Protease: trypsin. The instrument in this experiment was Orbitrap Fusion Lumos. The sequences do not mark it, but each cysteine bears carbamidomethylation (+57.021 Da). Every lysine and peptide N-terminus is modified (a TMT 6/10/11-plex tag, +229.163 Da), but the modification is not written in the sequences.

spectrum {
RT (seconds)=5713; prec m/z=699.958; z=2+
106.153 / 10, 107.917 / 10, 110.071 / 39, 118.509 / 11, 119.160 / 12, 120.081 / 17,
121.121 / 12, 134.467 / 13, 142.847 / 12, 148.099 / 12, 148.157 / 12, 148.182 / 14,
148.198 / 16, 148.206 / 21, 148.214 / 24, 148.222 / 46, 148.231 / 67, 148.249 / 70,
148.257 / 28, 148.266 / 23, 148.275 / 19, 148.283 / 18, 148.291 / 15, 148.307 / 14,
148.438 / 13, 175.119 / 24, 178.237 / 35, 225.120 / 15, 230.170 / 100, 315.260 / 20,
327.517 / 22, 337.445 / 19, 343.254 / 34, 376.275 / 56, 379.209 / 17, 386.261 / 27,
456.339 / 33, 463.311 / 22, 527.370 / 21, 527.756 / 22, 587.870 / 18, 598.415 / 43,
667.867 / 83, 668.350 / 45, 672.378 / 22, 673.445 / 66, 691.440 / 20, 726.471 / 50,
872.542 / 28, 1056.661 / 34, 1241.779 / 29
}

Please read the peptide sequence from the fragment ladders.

The precursor ion (m/z 699.958, charge 2+) has a neutral mass of 1397.901 Da.

y ions read from the C-terminal end; the starting point is water plus a proton (19.018):
y1 376.275: +357.257 = K(+229.16)
y2 463.311: +87.036 = S
y4 673.445: +210.134 = a gap (could be L/I + P, in either order)
y6 872.542: +199.097 = a gap (could be A + Q, in either order)
y8 1056.661: +184.119 = a gap (could be A + L/I, in either order)
Gap from the last y ion to MH+: 342.25 = L/I with the terminal +229.16

b ladder from the N-terminus, baseline proton = 1.007:
b1 343.254: +342.247 = L/I with the terminal +229.16
b2 456.339: +113.085 = L/I
b3 527.370: +71.031 = A
b4 598.415: +71.045 = A
b5 726.471: +128.056 = Q

So far the sequence reads LLAAQ[210.134 Da]SK, with masses in place of the unread parts. Mass does not tell L from I, so L stands for either.

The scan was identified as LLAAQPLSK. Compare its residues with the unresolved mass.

210.134 Da is PL, whose residues add up to 210.137.
The whole peptide comes to 1397.901 Da, against 1397.901 measured.

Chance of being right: 99%
Identified fragments: 230.170 -> whole tag, 315.260 -> a1, 343.254 -> b1, 376.275 -> y1, 456.339 -> b2, 463.311 -> y2, 527.370 -> b3, 598.415 -> b4, 673.445 -> y4, 691.440 -> precursor-NH3^2, 726.471 -> b5, 872.542 -> y6, 1056.661 -> y8